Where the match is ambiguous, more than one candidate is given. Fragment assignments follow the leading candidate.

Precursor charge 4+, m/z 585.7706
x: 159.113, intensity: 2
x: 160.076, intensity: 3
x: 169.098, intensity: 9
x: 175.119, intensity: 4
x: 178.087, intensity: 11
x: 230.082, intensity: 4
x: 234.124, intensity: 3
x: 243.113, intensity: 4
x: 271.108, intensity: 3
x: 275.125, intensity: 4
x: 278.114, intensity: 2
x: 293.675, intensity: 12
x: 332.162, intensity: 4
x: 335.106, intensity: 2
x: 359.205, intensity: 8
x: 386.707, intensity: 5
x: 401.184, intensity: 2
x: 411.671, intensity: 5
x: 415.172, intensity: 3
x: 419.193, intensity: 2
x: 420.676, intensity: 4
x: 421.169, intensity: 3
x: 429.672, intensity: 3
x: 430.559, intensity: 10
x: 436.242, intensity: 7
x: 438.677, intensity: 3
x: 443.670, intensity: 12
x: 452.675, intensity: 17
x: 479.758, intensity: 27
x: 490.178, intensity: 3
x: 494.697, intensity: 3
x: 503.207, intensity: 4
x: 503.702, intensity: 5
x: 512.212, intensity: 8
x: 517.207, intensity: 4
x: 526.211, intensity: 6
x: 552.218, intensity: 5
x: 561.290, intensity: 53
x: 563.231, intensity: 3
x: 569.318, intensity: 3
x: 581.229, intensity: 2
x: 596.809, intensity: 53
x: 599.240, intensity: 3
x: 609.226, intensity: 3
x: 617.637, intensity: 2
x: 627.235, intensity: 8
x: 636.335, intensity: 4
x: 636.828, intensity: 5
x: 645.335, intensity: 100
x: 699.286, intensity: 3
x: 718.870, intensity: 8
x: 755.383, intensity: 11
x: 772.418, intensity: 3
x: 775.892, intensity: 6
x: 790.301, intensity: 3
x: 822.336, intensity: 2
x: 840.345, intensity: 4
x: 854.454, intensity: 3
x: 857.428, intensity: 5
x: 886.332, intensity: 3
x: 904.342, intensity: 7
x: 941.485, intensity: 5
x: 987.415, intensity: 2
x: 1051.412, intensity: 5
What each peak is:
y12++	645.335
y11++	596.809
y10++	561.290
y9++	479.758
b6++	452.675
b6-H2O++	443.670
y5++	293.675
a1+	178.087
y7-NH3+	755.383
y12+++	430.559
PA internal	169.098
y3+	359.205
y13++	718.870
b4+	627.235
b6+	904.342
y8++	436.242
b7++	526.211
y14++	775.892
y12-NH3++	636.828
y7++	386.707
b7+	1051.412
y9-NH3+	941.485
y15++	857.428
HH internal	275.125
y1+	175.119
b6-CH4SO+	840.345
y12-H2O++	636.335
PAY internal	332.162
b7-H2O++	517.207
b6-H2O+	886.332
b4-H2O+	609.226
y5-NH3+	569.318
a4+	599.240
b5+	790.301
y8-NH3+	854.454
b3+	490.178
HYN internal	415.172
YN internal	278.114
b2-H2O+	335.106
PAYS internal	419.193
y16+++	617.637
b7-CH4SO+	987.415
Proposed peptide: [Acetyl]-YM[Oxidation]HHYNFPAYSVGEARPSR (80%) or [Acetyl]-YMH[Oxidation]HYNFPAYSVGEARPSR (5%)
The fragments leave the site open.
Protein: Polyribonucleotide nucleotidyltransferase (pnp, Q18BI4); Organism: Clostridioides difficile

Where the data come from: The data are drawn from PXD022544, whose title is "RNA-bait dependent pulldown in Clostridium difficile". The sample derives from Clostridioides difficile 630. RNA-binding proteins of Clostridium difficile strain 630 were captured from cell lysate with biotinylated bait RNAs on streptavidin beads and identified by mass spectrometry. Recorded for this sample: strain: 630; material: cell lysate; extract: RNA-bait pull-down eluate (streptavidin beads). The protease here was trypsin. Which instrument and fragmentation? Orbitrap Fusion and HCD.